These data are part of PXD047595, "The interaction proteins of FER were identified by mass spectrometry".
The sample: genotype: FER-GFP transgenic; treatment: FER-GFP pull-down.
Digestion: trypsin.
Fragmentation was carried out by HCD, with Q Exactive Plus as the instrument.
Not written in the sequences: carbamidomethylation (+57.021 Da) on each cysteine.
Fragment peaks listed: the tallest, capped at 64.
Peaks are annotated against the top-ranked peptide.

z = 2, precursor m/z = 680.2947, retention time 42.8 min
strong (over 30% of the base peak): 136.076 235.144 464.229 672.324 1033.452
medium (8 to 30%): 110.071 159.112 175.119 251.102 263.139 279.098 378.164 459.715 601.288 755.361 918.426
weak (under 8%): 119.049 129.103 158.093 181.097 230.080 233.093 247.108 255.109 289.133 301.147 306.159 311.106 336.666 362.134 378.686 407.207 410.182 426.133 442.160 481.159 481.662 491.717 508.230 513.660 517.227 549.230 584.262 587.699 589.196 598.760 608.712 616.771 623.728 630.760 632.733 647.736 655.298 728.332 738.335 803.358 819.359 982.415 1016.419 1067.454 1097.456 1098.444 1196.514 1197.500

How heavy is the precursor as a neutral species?
It comes to 1358.575 Da, via (m/z − 1.00728) × 2.

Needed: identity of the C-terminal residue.
It is arginine (R).

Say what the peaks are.
175.119 → y_1 +R
306.159 → y_2 +M
407.207 → y_3 +T
464.229 → y_4 +G
601.288 → y_5 +H
301.147 → y_5++
672.324 → y_6 +A
336.666 → y_6++
819.359 → y_7 +M[Oxidation]
410.182 → y_7++
982.415 → y_8 +Y
491.717 → y_8++
1097.456 → y_9 +D
549.230 → y_9++
630.760 → y_10++ +Y
263.139 → b_2 +VY
378.164 → b_3 +D
158.093 → y_1-NH3
289.133 → y_2-NH3
584.262 → y_5-NH3
655.298 → y_6-NH3
755.361 → y_7-CH4SO
918.426 → y_8-CH4SO
459.715 → y_8-CH4SO++
1033.452 → y_9-CH4SO
517.227 → y_9-CH4SO++
1196.514 → y_10-CH4SO
598.760 → y_10-CH4SO++
235.144 → a_2
251.102 → int. YD-CO
279.098 → int. YD
311.106 → int. YM[Oxidation]
426.133 → int. DYM[Oxidation]
442.160 → int. YDY
589.196 → int. YDYM[Oxidation]
110.071 → imm(H)
136.076 → imm(Y)

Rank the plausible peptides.
VYDYM[Oxidation]AHGTMR
Match probability: 99%